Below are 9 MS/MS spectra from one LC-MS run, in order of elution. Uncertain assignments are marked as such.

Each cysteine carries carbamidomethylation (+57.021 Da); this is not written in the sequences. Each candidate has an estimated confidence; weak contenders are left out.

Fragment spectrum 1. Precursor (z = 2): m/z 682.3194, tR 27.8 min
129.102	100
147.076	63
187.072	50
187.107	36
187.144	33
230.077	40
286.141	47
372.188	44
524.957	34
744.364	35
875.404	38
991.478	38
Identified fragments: {"147.076": "y2", "991.478": "y11", "187.072": "b2", "286.141": "b3", "230.077": "DGG internal", "372.188": "GDKA internal"}
Interpretation: ADVSTGDKATVDGGA [fairly high, 90%]

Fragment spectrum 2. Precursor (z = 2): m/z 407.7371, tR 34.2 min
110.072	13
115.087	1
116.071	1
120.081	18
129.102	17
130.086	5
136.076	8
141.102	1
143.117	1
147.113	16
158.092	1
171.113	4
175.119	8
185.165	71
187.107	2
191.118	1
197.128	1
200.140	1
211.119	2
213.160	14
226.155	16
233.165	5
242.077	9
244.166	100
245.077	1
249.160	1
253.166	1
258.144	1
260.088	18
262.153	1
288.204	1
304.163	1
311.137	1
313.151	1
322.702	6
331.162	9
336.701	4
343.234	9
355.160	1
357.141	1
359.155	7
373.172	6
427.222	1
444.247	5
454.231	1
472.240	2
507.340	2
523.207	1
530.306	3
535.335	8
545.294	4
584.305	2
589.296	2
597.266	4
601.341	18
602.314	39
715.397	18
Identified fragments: {"147.113": "y1", "244.166": "y2", "343.234": "y3", "545.294": "y5", "602.314": "y6", "715.397": "y7", "213.160": "b2", "472.240": "b5", "129.102": "y1-H2O", "130.086": "y1-NH3", "226.155": "y2-H2O", "584.305": "y6-H2O", "454.231": "b5-H2O", "185.165": "a2", "444.247": "a5", "143.117": "LG-CO internal", "171.113": "LG internal", "197.128": "VP internal", "242.077": "GSD-H2O internal", "258.144": "LGS internal", "260.088": "GSD internal", "359.155": "GSDV internal", "373.172": "LGSD internal"}
Interpretation: VLGSDVPK [high, 99%]

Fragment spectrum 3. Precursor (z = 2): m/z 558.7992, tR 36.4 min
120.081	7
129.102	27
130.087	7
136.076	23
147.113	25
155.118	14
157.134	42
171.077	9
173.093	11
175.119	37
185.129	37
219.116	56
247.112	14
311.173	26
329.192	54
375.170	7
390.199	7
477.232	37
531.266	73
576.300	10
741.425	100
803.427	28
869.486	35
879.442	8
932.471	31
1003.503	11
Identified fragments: {"147.113": "y1", "390.199": "y3", "477.232": "y4", "576.300": "y5", "803.427": "y8", "932.471": "y9", "1003.503": "y10", "185.129": "b2", "129.102": "y1-H2O", "130.087": "y1-NH3", "157.134": "a2"}
Interpretation: LAEGGLVSNEK [high, 99%]

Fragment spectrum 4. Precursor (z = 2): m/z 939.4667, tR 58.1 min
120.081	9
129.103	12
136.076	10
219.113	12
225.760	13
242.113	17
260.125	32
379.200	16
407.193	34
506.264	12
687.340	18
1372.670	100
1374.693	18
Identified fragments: {"1372.670": "y13", "260.125": "b3", "407.193": "b4", "506.264": "b5", "129.103": "y1-H2O", "242.113": "b3-H2O", "379.200": "a4", "219.113": "AF internal", "120.081": "imm. F"}
Interpretation: TSAFVPELQQNTGAESAK [low, 60%]

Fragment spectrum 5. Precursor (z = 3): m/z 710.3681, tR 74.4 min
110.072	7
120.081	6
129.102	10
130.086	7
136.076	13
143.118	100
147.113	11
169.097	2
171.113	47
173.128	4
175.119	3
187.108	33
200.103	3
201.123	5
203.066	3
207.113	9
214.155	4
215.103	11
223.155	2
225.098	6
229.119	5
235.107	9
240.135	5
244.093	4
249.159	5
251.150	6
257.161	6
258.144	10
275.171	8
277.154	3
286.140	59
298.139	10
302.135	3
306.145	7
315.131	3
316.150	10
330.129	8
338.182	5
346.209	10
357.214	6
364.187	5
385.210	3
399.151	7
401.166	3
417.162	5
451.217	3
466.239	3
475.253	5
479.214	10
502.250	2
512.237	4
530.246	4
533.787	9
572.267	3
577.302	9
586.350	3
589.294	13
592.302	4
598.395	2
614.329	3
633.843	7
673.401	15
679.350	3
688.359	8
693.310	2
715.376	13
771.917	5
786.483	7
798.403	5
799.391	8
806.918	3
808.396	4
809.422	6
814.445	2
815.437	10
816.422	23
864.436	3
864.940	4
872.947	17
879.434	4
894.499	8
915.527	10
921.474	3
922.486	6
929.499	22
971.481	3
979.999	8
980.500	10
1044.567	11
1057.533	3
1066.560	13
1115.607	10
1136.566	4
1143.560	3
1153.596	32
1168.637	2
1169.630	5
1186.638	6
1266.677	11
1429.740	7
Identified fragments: {"147.113": "y1", "275.171": "y2", "346.209": "y3", "475.253": "y4", "589.294": "y5", "688.359": "y6", "816.422": "y7", "929.499": "y8", "1066.560": "y9", "533.787": "y9(2+)", "1153.596": "y10", "577.302": "y10(2+)", "1266.677": "y11", "633.843": "y11(2+)", "1429.740": "y12", "715.376": "y12(2+)", "771.917": "y13(2+)", "815.437": "y14(2+)", "872.947": "y15(2+)", "922.486": "y16(2+)", "979.999": "y17(2+)", "171.113": "b2", "286.140": "b3", "385.210": "b4", "129.102": "y1-H2O", "130.086": "y1-NH3", "257.161": "y2-H2O", "572.267": "y5-NH3", "798.403": "y7-H2O", "799.391": "y7-NH3", "1136.566": "y10-NH3", "806.918": "y14-NH3(2+)", "864.436": "y15-NH3(2+)", "971.481": "y17-NH3(2+)", "143.118": "a2", "258.144": "a3", "357.214": "a4", "173.128": "SL-CO internal", "187.108": "DV-CO internal", "200.103": "AQ internal", "201.123": "SL internal", "203.066": "DS internal", "215.103": "DV internal", "223.155": "HI-CO internal", "225.098": "SH internal", "229.119": "LD internal", "244.093": "NE internal", "249.159": "LY-CO internal", "251.150": "HI internal", "277.154": "LY internal", "298.139": "DSL-H2O internal", "302.135": "VDS internal", "315.131": "NEA internal", "316.150": "DSL internal", "330.129": "DVD internal", "338.182": "ISH internal", "364.187": "SLY internal", "417.162": "DVDS internal", "466.239": "SHIQ internal", "479.214": "DSLY internal", "110.072": "imm. H", "136.076": "imm. Y", "864.940": "y15-NH3(2+)+i", "980.500": "y17(2+)+i"}
Interpretation: GLDVDSLYISHIQVNEAQK [high, 99%]

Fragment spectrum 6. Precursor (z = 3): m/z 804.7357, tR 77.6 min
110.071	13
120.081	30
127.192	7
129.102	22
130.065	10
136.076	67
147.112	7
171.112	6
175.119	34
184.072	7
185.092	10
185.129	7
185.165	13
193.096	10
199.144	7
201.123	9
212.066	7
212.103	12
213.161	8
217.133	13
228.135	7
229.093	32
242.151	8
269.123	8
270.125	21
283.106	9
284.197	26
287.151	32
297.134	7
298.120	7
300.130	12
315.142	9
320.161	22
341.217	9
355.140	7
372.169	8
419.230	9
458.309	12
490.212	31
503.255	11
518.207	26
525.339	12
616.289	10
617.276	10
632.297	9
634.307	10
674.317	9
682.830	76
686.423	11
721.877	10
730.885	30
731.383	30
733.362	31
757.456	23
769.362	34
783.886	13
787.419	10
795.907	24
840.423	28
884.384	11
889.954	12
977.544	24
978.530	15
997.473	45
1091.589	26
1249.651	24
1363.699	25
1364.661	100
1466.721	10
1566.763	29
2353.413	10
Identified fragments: {"175.119": "y1", "503.255": "y4", "632.297": "y5", "769.362": "y6", "884.384": "y7", "997.473": "y8", "1364.661": "y12", "682.830": "y12(2+)", "1566.763": "y14", "783.886": "y14(2+)", "840.423": "y15(2+)", "889.954": "y16(2+)", "315.142": "b2", "372.169": "b3", "634.307": "b5", "733.362": "b6", "674.317": "y12-NH3(2+)", "297.134": "b2-H2O", "298.120": "b2-NH3", "355.140": "b3-NH3", "518.207": "b4-NH3", "616.289": "b5-H2O", "617.276": "b5-NH3", "287.151": "a2", "185.165": "VI-CO internal", "199.144": "VV internal", "212.103": "PN internal", "213.161": "VI internal", "269.123": "PNG internal", "320.161": "GYV internal", "419.230": "GYVV internal", "110.071": "imm. H", "136.076": "imm. Y"}
Interpretation: QWGYVVITTPNGVLDHEEAQR [high, 99%]
Looks chimeric with: FPNGTNGYALDVLAR, charge 2, m/z 804.41; its peaks: y4 458.309, y6 686.423, y7 757.456, y9 977.544, y10 1091.589, y12 1249.651, y13 1363.699

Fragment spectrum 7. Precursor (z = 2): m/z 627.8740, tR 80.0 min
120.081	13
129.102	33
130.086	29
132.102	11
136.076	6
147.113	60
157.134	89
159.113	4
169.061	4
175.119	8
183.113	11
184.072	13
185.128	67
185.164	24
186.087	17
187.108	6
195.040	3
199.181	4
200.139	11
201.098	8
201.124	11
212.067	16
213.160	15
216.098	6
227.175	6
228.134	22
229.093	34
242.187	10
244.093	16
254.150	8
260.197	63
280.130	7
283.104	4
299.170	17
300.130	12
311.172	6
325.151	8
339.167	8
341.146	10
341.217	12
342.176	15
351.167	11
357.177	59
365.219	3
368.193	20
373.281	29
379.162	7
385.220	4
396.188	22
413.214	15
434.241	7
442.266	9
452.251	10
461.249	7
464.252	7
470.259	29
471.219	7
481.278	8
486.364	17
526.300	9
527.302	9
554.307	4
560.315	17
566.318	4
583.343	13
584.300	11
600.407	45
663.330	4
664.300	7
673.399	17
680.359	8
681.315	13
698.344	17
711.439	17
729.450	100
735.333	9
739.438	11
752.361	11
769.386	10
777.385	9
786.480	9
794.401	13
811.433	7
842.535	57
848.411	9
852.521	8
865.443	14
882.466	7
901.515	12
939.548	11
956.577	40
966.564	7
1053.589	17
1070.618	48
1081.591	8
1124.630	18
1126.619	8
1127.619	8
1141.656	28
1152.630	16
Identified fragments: {"147.113": "y1", "260.197": "y2", "373.281": "y3", "486.364": "y4", "600.407": "y5", "729.450": "y6", "842.535": "y7", "956.577": "y8", "1070.618": "y9", "1141.656": "y10", "185.128": "b2", "299.170": "b3", "413.214": "b4", "526.300": "b5", "769.386": "b7", "882.466": "b8", "129.102": "y1-H2O", "130.086": "y1-NH3", "242.187": "y2-H2O", "711.439": "y6-H2O", "939.548": "y8-NH3", "1053.589": "y9-NH3", "527.302": "y9-NH3(2+)", "1124.630": "y10-NH3", "396.188": "b4-NH3", "752.361": "b7-NH3", "865.443": "b8-NH3", "157.134": "a2", "385.220": "a4", "186.087": "AN internal", "199.181": "LI-CO internal", "200.139": "NL-CO internal", "201.098": "NN-CO internal", "216.098": "EN-CO internal", "227.175": "LI internal", "228.134": "NL internal", "229.093": "NN internal", "244.093": "EN internal", "300.130": "ANN internal", "339.167": "NLE-H2O internal", "341.217": "NLI internal", "342.176": "NNL internal", "357.177": "NLE internal", "470.259": "LENL internal", "471.219": "NNLE internal"}
Interpretation: LANNLENLILK [high, 99%]

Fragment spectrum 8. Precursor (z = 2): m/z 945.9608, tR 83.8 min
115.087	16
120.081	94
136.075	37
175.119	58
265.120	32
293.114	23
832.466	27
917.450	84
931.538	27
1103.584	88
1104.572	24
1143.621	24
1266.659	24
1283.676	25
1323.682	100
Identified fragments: {"175.119": "y1", "832.466": "y7", "931.538": "y8", "1103.584": "y10", "1266.659": "y11", "1323.682": "y12", "293.114": "b2", "265.120": "a2", "120.081": "imm. F", "136.075": "imm. Y"}
Interpretation: EYFQGYGDVVQTVVMR [fairly high, 90%]

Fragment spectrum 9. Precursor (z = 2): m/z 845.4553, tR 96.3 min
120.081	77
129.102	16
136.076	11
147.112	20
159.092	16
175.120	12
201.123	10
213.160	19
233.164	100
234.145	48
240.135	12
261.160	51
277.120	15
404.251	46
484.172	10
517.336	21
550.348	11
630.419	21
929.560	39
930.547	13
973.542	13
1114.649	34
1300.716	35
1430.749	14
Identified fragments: {"147.112": "y1", "234.145": "y2", "404.251": "y4", "517.336": "y5", "630.419": "y6", "929.560": "y9", "1114.649": "y11", "1300.716": "y13", "261.160": "b2", "129.102": "y1-H2O", "233.164": "a2", "201.123": "IS internal", "213.160": "VL internal", "277.120": "FE internal", "120.081": "imm. F"}
Interpretation: LFEGENAAEVLLGISK [high, 99%]

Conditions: The biological source of the sample is Solanum lycopersicum. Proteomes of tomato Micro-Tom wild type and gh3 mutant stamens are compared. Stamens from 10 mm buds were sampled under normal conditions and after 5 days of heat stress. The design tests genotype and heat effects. The sample: strain: Micro-Tom; material: stamens from 10 mm floral buds. The proteins were cleaved with trypsin. MS instrument: Q Exactive.